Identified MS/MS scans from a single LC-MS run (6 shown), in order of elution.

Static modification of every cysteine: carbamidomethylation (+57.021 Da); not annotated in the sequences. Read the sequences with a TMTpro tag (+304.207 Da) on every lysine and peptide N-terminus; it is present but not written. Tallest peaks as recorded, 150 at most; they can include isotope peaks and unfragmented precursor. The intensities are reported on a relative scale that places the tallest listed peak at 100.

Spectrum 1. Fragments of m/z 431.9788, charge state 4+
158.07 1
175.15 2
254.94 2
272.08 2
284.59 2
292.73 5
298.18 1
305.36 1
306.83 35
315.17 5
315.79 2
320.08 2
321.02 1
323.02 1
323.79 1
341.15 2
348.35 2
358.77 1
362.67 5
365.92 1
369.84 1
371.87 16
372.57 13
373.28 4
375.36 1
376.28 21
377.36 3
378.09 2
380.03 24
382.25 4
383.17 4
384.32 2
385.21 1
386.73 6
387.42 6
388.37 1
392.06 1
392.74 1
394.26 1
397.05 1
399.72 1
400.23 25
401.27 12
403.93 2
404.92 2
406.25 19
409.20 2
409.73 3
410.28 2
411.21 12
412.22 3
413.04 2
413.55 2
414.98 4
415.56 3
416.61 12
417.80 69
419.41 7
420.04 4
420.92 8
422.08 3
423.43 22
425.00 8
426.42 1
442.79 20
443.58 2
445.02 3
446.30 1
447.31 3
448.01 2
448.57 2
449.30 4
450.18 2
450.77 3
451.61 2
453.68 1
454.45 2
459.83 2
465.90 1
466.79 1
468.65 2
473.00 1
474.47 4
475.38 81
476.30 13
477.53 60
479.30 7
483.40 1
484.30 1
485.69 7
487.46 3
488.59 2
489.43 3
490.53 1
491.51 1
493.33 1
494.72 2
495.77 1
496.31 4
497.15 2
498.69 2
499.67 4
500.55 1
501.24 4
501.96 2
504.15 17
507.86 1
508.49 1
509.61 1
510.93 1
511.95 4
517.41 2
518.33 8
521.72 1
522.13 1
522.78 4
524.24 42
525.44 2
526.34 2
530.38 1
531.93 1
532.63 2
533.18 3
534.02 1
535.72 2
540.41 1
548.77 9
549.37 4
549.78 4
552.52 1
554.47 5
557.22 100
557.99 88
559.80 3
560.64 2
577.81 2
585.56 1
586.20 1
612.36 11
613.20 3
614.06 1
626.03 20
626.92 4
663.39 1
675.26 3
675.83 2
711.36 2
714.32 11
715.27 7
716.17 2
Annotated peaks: 175.15 is y1, 400.23 is y3, 477.53 is y8^2+, 626.03 is y10^2+, 417.80 is y10^3+, 376.28 is b1, 475.38 is b2, 442.79 is b9^3+, 447.31 is a2, 306.83 is b3^2+ or y5^2+, 371.87 is y9^3+ or b7^3+, 557.22 is y9^2+ or b7^2+, 612.36 is y5 or b3, 377.36 is b1 iso1, 476.30 is b2 iso1
Plausible peptides:
* AVHCGQRPDQPR | secure
Molecular formula: C65[13C]7H118N24[15N]2O21S
Calculated mass: 1723.8861 Da
Protein: Round spermatid basic protein 1-like (Rsbn1l, D3Z0K6)
Location: 570-581
Measured neutral mass: 1723.886 Da

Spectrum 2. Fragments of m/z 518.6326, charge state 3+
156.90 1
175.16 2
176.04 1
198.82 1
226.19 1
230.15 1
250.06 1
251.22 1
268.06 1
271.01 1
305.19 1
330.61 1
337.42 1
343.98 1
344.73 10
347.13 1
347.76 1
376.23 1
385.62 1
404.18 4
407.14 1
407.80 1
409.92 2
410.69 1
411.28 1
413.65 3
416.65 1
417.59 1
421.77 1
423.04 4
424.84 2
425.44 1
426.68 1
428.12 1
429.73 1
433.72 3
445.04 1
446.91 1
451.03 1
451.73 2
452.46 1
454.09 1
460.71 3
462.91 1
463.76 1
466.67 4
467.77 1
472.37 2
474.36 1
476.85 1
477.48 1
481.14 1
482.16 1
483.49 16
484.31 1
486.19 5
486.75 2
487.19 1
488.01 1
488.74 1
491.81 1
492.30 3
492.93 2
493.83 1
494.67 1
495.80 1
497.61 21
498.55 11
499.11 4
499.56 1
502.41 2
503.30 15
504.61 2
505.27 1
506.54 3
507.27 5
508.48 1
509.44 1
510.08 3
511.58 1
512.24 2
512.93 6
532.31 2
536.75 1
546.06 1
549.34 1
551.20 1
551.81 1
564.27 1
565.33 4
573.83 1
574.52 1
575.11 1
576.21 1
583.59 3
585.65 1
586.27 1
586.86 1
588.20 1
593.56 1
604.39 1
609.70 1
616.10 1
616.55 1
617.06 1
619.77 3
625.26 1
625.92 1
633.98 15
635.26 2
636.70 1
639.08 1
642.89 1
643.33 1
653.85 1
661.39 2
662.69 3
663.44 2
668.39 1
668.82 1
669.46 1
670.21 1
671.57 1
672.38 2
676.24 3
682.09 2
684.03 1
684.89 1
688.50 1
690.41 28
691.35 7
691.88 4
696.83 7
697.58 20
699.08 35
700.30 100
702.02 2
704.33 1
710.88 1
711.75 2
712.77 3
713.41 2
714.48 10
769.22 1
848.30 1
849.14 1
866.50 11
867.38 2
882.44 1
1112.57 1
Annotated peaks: 175.16 is y1, 512.24 is y4, 866.50 is y8, 433.72 is y8^2+, 404.18 is b1, 344.73 is b3^2+, 486.19 is b6^2+, 633.98 is b9^2+, 690.41 is b10^2+, 867.38 is y8 iso1
Plausible peptides:
* VQRPGEASHLR | secure
Molecular formula: C60[13C]7H113N21[15N]2O19
Calculated mass: 1552.8759 Da
Protein: Myotubularin-related protein 5 (Sbf1, Q6ZPE2)
Location: 489-499
Measured neutral mass: 1552.876 Da

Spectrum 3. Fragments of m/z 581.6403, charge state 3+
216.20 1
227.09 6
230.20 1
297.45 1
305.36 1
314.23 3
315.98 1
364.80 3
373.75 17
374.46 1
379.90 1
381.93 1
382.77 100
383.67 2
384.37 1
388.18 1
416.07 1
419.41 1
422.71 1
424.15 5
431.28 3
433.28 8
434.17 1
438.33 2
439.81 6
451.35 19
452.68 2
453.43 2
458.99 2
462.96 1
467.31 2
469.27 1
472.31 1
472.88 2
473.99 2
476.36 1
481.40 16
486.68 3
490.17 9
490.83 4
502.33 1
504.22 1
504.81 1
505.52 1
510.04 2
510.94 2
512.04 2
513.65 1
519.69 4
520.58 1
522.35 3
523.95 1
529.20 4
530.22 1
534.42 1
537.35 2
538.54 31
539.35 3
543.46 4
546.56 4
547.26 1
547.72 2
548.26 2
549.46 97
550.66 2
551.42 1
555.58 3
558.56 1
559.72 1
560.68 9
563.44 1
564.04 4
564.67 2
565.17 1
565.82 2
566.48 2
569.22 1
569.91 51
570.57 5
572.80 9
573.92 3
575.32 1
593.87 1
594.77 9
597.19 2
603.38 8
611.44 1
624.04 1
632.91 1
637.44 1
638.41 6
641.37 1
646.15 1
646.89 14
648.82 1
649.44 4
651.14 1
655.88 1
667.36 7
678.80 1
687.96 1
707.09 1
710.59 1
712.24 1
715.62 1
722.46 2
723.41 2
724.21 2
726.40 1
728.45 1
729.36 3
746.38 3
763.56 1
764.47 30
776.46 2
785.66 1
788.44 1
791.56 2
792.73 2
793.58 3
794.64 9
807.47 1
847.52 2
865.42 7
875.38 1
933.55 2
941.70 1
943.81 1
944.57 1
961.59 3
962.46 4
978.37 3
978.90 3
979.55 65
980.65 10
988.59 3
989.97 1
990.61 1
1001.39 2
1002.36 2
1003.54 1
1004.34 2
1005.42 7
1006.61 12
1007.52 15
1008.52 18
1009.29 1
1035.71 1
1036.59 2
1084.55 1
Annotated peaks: 451.35 is y1, 667.36 is y3, 764.47 is y4, 439.81 is y5^2+, 979.55 is y6, 865.42 is b5, 382.77 is y4^2+ or b4^2+, 433.28 is b1 or b5^2+, 481.40 is b6-H2O^2+ or y6-H2O^2+, 490.17 is b6^2+ or y6^2+, 538.54 is y2 or b7^2+, 594.77 is b8-H2O^2+ or b8-NH3^2+, 646.89 is b9^2+ or y9-H2O^2+, 980.65 is y6 iso1
Plausible peptides:
* QSEDTNPESK | secure
Molecular formula: C60[13C]14H121N15[15N]4O28
Calculated mass: 1741.8980 Da
Protein: Luc7-like protein 3 (Luc7l3, Q5SUF2)
Location: 399-408
Measured neutral mass: 1741.899 Da

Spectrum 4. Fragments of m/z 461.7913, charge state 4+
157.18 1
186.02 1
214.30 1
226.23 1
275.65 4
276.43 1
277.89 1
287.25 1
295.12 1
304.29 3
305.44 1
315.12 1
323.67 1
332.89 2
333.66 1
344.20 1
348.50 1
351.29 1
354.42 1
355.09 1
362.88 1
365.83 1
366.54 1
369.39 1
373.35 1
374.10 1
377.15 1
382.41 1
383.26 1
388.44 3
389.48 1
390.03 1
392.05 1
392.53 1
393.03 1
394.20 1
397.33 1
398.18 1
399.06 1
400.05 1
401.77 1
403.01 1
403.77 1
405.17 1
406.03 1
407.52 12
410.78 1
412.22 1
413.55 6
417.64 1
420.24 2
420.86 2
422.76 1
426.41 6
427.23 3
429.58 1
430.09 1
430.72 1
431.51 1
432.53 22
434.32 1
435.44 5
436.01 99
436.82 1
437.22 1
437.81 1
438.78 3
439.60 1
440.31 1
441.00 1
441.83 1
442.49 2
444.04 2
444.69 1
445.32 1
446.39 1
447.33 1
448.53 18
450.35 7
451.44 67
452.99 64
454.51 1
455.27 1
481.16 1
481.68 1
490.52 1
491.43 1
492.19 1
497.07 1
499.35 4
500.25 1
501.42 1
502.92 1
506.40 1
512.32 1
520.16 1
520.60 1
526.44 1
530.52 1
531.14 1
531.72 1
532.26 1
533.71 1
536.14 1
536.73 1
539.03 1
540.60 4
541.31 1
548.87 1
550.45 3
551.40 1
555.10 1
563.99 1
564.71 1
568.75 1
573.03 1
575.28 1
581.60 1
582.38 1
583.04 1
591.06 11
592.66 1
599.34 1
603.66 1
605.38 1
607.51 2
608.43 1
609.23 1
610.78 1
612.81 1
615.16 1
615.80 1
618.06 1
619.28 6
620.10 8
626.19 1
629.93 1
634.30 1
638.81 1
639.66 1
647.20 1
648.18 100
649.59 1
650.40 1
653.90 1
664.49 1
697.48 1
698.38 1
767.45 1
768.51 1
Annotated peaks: 451.44 is y1, 550.45 is y2, 275.65 is y2^2+, 304.29 is y3^2+, 332.89 is y4^2+, 448.53 is b3^2+, 540.60 is b5^2+, 591.06 is b6^2+, 619.28 is b7^2+, 648.18 is b8^2+, 551.40 is y2 iso1
Plausible peptides:
* KSAPSTGGVK | secure
Molecular formula: C63[13C]21H145N15[15N]6O23
Calculated mass: 1843.1349 Da
Measured neutral mass: 1843.136 Da

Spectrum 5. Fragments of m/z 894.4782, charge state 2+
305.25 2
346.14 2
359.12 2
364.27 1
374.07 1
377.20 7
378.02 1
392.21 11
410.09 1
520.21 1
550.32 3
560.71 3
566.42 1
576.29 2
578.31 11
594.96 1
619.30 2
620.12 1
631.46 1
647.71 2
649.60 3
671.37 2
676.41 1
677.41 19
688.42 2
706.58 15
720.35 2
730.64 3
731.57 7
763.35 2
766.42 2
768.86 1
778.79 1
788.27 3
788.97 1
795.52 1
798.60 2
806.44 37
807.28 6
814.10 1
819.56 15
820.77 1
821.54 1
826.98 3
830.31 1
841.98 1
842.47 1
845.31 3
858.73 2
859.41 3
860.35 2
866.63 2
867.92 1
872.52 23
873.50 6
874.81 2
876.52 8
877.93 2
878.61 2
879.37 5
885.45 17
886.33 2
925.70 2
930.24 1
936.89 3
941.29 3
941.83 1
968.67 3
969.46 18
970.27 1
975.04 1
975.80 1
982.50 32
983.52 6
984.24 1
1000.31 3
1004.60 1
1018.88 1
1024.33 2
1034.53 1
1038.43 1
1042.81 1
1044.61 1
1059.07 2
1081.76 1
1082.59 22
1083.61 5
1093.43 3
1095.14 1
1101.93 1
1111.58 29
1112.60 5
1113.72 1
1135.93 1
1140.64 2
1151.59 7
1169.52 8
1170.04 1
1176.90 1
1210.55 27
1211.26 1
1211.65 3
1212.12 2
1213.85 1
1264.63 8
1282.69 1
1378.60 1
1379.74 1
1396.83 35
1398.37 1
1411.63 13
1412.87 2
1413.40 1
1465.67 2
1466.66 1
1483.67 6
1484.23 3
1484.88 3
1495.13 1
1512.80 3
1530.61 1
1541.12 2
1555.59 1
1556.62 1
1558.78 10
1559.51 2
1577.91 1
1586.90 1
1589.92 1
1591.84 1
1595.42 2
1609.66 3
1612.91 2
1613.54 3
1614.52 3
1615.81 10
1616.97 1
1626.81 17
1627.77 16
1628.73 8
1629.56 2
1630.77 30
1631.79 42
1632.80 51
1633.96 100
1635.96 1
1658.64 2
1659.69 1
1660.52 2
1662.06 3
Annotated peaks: 377.20 is y3, 619.30 is y5, 819.56 is y7, 982.50 is y8, 1111.58 is y9, 1210.55 is y10, 1396.83 is y11, 392.21 is b1, 578.31 is b2, 677.41 is b3, 806.44 is b4, 969.46 is b5, 1082.59 is b6, 1169.52 is b7, 1411.63 is b9, 1512.80 is b10, 1151.59 is b7-H2O, 1264.63 is b8-H2O, 550.32 is a2, 885.45 is parent-H2O^2+, 378.02 is y3 iso1, 620.12 is y5 iso1, 807.28 is b4 iso1, 970.27 is b5 iso1, 983.52 is y8 iso1, 1083.61 is b6 iso1, 1112.60 is y9 iso1
Plausible peptides:
* SWVEYLSLETTR | secure
Molecular formula: C75[13C]7H127N17[15N]2O25
Calculated mass: 1786.9426 Da
Protein: Rod cGMP-specific 3',5'-cyclic phosphodiesterase subunit beta (Pde6b, P23440)
Location: 694-705
Measured neutral mass: 1786.942 Da

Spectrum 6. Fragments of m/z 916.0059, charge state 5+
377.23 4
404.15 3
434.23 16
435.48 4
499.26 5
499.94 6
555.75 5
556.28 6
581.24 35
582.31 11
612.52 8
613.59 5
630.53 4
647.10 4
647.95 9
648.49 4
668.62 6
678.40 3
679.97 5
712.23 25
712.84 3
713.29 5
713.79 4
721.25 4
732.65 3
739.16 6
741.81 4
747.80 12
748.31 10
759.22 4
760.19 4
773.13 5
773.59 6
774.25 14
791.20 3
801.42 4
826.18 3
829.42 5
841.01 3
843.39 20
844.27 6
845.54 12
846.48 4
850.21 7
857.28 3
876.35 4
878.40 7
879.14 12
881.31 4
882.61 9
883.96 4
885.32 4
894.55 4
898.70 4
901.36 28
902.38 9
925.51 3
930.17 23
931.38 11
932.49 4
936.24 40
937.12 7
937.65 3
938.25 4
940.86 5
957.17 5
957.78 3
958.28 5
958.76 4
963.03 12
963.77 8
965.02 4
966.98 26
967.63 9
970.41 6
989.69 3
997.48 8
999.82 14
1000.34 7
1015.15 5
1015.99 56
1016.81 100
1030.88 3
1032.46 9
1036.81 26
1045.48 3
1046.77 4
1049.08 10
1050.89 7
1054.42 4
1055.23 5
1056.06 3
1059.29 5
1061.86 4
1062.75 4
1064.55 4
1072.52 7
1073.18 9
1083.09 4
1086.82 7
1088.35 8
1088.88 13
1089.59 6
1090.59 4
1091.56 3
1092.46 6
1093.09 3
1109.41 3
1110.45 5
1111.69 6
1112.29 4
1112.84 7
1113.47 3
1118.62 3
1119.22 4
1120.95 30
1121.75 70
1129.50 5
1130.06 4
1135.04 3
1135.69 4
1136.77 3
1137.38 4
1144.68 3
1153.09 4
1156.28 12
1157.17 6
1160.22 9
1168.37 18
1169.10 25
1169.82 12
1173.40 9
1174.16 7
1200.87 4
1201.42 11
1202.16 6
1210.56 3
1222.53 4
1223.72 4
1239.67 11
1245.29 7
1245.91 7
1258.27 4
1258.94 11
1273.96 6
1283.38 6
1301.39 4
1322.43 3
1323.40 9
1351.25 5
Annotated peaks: 377.23 is y3, 581.24 is y5, 712.23 is y6, 843.39 is y7, 930.17 is y8, 1173.40 is y10, 845.54 is y14^2+, 966.98 is y17^2+, 1168.37 is y20^2+, 997.48 is b6, 1223.72 is b8, 936.24 is b14^2+, 1015.99 is b15^2+, 1120.95 is b17^2+, 1201.42 is b18^2+, 1258.94 is b19^2+, 434.23 is y4 or b1, 1088.88 is y19^2+ or y28-H2O^3+, 1156.28 is y30^3+ or y10-NH3, 582.31 is y5 iso1, 844.27 is y7 iso1
Plausible peptides:
* EGVMEFLLANHPLDCPICDQGGECDLQDQSMMFGSDR | secure
Molecular formula: C184[13C]7H296N50[15N]2O66S6
Calculated mass: 4574.9904 Da
Protein: NADH-ubiquinone oxidoreductase 75 kDa subunit, mitochondrial (Ndufs1, Q91VD9)
Location: 114-150
Measured neutral mass: 4574.993 Da

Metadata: Biological source: Mus musculus. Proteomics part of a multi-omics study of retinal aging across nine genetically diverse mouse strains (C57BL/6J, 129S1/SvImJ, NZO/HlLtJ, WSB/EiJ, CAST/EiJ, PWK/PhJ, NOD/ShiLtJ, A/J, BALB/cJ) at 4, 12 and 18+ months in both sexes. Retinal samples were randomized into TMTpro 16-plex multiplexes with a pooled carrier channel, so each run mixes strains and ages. Sample conditions: material: retina; mixed conditions: nine mouse strains at 4, 12 and 18 months, both sexes, plus pooled carrier channel. enzyme=trypsin. Setup: Orbitrap Eclipse, CID. Fragment masses are of low resolution, good to about 0.5 m/z.